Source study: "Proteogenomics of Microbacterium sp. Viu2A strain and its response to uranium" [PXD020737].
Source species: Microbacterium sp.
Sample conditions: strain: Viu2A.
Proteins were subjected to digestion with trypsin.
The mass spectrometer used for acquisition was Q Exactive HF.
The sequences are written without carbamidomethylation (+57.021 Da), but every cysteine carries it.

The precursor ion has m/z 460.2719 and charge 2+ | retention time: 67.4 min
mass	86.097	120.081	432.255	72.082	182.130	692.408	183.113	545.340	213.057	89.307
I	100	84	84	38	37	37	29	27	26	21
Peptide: QVFLSIGR (90%)
PTMs: none
Molecular formula: C42H70N12O11
Theoretical neutral mass: 918.5287 Da
Explained intensity: 77%
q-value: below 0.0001
Matched peaks: 86.097 -> immonium L/I; 120.081 -> immonium F; 432.255 -> y4; 72.082 -> immonium V; 692.408 -> y6; 545.340 -> y5